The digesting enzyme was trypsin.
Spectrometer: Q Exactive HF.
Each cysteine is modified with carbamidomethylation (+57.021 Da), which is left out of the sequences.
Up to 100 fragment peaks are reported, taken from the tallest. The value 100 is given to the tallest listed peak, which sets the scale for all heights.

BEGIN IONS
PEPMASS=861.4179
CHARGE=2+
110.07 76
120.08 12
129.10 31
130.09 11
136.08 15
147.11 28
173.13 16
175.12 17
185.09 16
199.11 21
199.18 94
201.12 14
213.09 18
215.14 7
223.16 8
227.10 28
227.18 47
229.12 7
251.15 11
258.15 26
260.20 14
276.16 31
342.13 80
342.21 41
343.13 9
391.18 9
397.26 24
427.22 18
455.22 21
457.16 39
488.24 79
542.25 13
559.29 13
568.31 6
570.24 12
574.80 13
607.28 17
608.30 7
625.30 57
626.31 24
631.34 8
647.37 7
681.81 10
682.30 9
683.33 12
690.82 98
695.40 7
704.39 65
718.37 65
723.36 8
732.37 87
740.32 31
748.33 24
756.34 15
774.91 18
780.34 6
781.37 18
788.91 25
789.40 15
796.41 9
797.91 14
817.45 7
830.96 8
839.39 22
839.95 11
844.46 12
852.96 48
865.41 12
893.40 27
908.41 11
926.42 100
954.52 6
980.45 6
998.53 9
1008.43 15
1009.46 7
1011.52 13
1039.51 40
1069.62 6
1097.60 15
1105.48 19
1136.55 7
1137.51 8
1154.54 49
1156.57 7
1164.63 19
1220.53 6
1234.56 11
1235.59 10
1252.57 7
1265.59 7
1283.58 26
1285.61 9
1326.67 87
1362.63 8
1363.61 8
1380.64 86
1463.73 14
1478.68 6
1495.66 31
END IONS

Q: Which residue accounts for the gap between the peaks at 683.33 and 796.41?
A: With a residue mass of 113.08, leucine or isoleucine (L/I) matches the gap of 113.08.

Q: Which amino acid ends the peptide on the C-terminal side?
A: That is lysine (K).

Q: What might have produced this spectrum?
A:
1. LLDPEDISVDHPDEK (99%)

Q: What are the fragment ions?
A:
110.07  H immonium
129.10  y1-H2O
130.09  y1-NH3
147.11  y1
173.13  internal IS-CO
185.09  internal DP-CO
199.11  internal PE-CO
199.18  a2
201.12  internal IS
213.09  internal DP
227.10  internal PE
227.18  b2
229.12  internal LD
258.15  y2-H2O
276.16  y2
342.21  b3
391.18  y3
455.22  internal LDPE
457.16  internal DPED
488.24  y4
542.25  internal PEDIS
607.28  y5-H2O
625.30  y5
681.81  y12-H2O++
682.30  y12-NH3++
683.33  b6
690.82  y12++
740.32  y6
748.33  y13++
796.41  b7
839.39  y7
908.41  y8-H2O
926.42  y8
1039.51  y9
1137.51  y10-NH3
1154.54  y10
1283.58  y11
1362.63  y12-H2O
1363.61  y12-NH3
1380.64  y12
1495.66  y13

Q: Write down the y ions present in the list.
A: y1, y2, y3, y4, y5, y6, y7, y8, y9, y10, y11, y12 and y13.

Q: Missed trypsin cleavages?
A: Count: 0.

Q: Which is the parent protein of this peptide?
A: Spectrin beta chain, non-erythrocytic 1 (SPTBN1, Q01082), residues 250 to 264.